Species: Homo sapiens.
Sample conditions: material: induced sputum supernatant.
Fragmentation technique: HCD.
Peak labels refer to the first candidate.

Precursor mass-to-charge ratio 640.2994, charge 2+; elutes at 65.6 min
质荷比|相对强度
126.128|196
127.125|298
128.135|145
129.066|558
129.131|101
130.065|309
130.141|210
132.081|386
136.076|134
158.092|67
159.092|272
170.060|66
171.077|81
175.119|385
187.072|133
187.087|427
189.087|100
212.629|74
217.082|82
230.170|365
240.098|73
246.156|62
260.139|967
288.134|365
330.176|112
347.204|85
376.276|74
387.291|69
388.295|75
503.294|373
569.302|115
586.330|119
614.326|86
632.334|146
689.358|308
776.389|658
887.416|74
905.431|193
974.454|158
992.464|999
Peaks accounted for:
* 158.092 = y1-NH3
* 159.092 = immonium W
* 175.119 = y1
* 187.072 = int. GQ[+0.9840]
* 189.087 = int. SE-CO
* 217.082 = int. SE
* 246.156 = y2
* 260.139 = a2
* 288.134 = b2
* 330.176 = y3-NH3
* 347.204 = y3
* 503.294 = y5
* 614.326 = y6-H2O
* 632.334 = y6
* 689.358 = y7
* 776.389 = y8
* 887.416 = y9-H2O
* 905.431 = y9
* 974.454 = y10-H2O
* 992.464 = y10
ID: TWSESGQ[+0.9840]GVTAR
Est. probability: 99%
Calculated mass: 1278.5840 Da; Mass error: +0.2 ppm; Explained intensity: 59%; Bond coverage: 9 of 11; Taxon: Homo sapiens; Measured neutral mass: 1278.584 Da; Stretches of unproven order: T1-W2, G8-V9